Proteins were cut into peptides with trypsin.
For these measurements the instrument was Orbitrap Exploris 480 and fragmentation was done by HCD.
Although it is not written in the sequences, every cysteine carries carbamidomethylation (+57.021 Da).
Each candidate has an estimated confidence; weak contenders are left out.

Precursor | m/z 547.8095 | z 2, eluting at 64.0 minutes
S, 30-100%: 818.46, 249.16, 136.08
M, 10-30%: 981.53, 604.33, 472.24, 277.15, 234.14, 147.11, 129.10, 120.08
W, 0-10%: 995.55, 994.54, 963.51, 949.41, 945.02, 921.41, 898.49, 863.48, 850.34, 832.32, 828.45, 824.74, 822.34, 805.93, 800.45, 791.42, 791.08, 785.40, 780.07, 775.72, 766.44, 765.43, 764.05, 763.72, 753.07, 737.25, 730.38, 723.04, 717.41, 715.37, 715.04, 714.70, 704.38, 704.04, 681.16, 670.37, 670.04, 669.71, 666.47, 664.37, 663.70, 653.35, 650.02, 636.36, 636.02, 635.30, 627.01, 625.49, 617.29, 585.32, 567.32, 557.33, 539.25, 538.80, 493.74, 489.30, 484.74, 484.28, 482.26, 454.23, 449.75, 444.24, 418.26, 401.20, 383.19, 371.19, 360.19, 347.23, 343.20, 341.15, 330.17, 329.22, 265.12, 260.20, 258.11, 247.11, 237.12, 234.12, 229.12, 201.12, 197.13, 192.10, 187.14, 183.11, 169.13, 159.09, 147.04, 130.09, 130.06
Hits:
#1 IYTLDAAISK	99%
PTMs: none
Elemental formula: C50H83N11O16
Monoisotopic mass: 1093.6019 Da
Mass error: +2.3 ppm
Backbone bonds with an ion: 9 of 9
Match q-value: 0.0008
Order not fixed by the main ion series: none
Fragment matches: 129.10 y1-18 | 130.09 y1-17 | 136.08 imm Y | 147.11 y1 | 183.11 internal IS-18 | 201.12 internal IS | 229.12 internal LD | 234.14 y2 | 237.12 internal YT-28 | 247.11 internal YT-18 | 249.16 a2 | 258.11 internal DAA | 265.12 internal YT | 277.15 b2 | 329.22 y3-18 | 330.17 internal TLD | 343.20 internal AAIS | 347.23 y3 | 360.19 b3-18 | 371.19 internal LDAA | 401.20 internal TLDA | 418.26 y4 | 482.26 y9-18^2 | 489.30 y5 | 538.80 precursor-18^2 | 604.33 y6 | 717.41 y7 | 730.38 b7-18 | 800.45 y8-18 | 818.46 y8 | 963.51 y9-18 | 981.53 y9